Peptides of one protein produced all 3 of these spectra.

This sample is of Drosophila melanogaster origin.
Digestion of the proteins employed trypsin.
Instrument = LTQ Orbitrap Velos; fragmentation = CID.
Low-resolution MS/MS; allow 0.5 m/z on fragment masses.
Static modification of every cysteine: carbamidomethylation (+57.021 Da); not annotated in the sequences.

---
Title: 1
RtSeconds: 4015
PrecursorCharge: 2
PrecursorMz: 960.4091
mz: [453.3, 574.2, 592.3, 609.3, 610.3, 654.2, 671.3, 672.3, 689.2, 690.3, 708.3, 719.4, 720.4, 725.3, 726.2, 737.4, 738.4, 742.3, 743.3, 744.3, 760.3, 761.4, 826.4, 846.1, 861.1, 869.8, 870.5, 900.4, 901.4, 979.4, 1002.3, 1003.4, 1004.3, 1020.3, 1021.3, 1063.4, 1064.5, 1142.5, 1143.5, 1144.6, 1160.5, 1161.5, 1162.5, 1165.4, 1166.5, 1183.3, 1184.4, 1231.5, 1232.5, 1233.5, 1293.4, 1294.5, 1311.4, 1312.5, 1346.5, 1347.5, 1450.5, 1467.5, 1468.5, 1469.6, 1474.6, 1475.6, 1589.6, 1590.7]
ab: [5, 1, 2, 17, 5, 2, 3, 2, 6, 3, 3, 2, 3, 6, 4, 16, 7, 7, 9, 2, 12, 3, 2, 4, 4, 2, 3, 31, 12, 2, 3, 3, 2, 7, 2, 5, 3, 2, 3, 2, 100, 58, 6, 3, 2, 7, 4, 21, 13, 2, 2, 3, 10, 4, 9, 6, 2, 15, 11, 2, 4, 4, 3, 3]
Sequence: NDTDQDAPYYQRPSSY
Estimated confidence: firm, 99%
Assigned peaks:
y9: 1160.5
y9 M+1: 1161.5
y7: 900.4
y10: 1231.5
y5: 609.3
y6: 737.4
b12: 1467.5
y10 M+1: 1232.5
y7 M+1: 901.4
b7: 760.3
b12 M+1: 1468.5
b11: 1311.4
b7-NH3: 743.3
y11: 1346.5
b10: 1183.3
y6 M+1: 738.4
b7-H2O: 742.3
b9: 1020.3
y11 M+1: 1347.5
b6: 689.2
y5 M+1: 610.3
y4: 453.3
y8: 1063.4
b10 M+1: 1184.4
y14 2+: 846.1
y12 M+1: 1475.6
b11 M+1: 1312.5
y12: 1474.6
b6-H2O: 671.3
y8 M+1: 1064.5
b9-NH3: 1003.4
y9-NH3: 1143.5
y13: 1589.6
b11-NH3: 1294.5
b7 M+1: 761.4
b9-H2O: 1002.3
b6 M+1: 690.3
b10-H2O: 1165.4
y13 M+1: 1590.7
b11-H2O: 1293.4
b9 M+1: 1021.3
b7-NH3 M+1: 744.3
y9-NH3 M+1: 1144.6
y5-NH3: 592.3
b9-NH3 M+1: 1004.3
y9-H2O: 1142.5
b5: 574.2

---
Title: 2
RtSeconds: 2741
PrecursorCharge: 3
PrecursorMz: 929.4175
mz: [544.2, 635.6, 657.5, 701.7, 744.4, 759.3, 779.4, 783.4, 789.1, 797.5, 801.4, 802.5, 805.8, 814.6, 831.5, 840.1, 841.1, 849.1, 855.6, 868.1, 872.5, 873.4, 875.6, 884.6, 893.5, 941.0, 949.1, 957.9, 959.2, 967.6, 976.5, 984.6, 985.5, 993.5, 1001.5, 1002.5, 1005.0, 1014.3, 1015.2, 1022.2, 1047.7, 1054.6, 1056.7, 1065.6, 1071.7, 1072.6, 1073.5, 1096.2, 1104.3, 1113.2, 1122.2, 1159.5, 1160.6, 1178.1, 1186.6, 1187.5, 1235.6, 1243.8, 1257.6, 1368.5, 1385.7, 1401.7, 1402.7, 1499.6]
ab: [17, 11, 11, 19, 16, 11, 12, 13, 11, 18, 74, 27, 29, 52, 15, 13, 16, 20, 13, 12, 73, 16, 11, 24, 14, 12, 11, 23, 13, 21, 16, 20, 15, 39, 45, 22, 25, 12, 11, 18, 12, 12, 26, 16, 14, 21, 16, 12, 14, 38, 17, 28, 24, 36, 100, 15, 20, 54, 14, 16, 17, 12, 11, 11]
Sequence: AGGSNGSNNGNNNNLNQSAEAGSIENPGK
Estimated confidence: firm, 99%
Assigned peaks:
b25 2+: 1186.6
y8: 801.4
y9: 872.5
b26 2+: 1243.8
b17 2+: 814.6
y10: 1001.5
b21 2+: 993.5
b24-H2O 2+: 1113.2
y12: 1159.5
y8 M+1: 802.5
y12 M+1: 1160.6
b20 2+: 957.9
y10 M+1: 1002.5
y11: 1072.6
y14 2+: 701.7
b22 2+: 1022.2
b15: 1385.7
y5: 544.2
b24 2+: 1122.2
y7: 744.4
y9 M+1: 873.4
b23 2+: 1065.6
y11 M+1: 1073.5
y21 2+: 1071.7
b19 2+: 893.5
y25 2+: 1257.6
y8-H2O: 783.4
y14: 1401.7
b9: 759.3
y6: 657.5
y14 M+1: 1402.7
b16: 1499.6

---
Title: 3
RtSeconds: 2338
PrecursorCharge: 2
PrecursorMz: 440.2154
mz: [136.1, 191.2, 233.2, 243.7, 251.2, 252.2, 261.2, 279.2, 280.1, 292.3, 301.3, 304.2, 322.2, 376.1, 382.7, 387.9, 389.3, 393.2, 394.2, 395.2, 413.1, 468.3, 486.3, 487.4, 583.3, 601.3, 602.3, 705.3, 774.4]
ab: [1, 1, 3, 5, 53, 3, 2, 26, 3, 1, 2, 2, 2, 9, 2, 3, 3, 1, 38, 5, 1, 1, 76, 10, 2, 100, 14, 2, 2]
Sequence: DYDPTLR
Estimated confidence: firm, 99%
Assigned peaks:
y5: 601.3
y4: 486.3
a2: 251.2
b3: 394.2
b2: 279.2
y5 M+1: 602.3
y4 M+1: 487.4
b3-H2O: 376.1
y4 2+: 243.7
b3 M+1: 395.2
y3: 389.3
y5 2+: 301.3
b6: 705.3
y5-H2O: 583.3
y4-H2O: 468.3
imm(Y): 136.1

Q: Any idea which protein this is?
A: Interference hedgehog (ihog, Q9VM64).

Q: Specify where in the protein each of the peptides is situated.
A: NDTDQDAPYYQRPSSY (791-806), DYDPTLR (807-813), AGGSNGSNNGNNNNLNQSAEAGSIENPGK (830-858).

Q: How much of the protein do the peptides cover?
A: They account for 52 of the protein's 886 residues (6%).